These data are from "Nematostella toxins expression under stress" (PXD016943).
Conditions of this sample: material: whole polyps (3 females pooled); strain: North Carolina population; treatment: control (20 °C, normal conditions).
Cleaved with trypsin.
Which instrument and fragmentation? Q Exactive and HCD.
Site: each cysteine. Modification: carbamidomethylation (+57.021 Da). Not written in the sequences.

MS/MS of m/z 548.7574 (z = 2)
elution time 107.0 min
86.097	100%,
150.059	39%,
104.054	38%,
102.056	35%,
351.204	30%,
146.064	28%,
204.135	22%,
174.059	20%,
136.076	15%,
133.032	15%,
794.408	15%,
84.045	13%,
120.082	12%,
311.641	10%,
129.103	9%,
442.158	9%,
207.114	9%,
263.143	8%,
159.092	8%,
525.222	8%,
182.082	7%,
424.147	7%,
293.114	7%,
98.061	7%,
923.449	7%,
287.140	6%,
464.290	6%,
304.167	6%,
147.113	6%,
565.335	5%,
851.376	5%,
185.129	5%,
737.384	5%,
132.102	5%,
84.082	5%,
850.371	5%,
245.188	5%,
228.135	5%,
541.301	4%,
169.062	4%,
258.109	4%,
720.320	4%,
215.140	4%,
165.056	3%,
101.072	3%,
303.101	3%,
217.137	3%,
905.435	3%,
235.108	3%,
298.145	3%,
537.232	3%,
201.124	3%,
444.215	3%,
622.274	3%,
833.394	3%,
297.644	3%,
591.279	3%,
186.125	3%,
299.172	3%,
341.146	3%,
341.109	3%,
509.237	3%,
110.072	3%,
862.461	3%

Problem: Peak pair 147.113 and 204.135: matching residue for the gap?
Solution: For a gap of 57.022, the match is glycine (G), with residue mass 57.021.

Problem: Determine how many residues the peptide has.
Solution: Residue count: 10.

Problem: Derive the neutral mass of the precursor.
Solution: Mass (neutral) 1095.500 Da, computed as (m/z − 1.00728) × 2.

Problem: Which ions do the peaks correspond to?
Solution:
m/z 147.113: y1
m/z 204.135: y2
m/z 351.204: y3
m/z 464.290: y4
m/z 565.335: y5
m/z 737.384: y7
m/z 794.408: y8
m/z 923.449: y9
m/z 174.059: b1
m/z 303.101: b2
m/z 129.103: y1-H2O
m/z 186.125: y2-H2O
m/z 905.435: y9-H2O
m/z 146.064: a1
m/z 215.140: int. TI
m/z 84.045: imm(E-H2O)
m/z 84.082: imm(K-NH3)
m/z 86.097: imm(L/I)
m/z 102.056: imm(E)
m/z 104.054: imm(M)
m/z 120.082: imm(F)

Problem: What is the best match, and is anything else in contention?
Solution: [Acetyl]-MEGGDTIFGK
Estimated confidence: 99%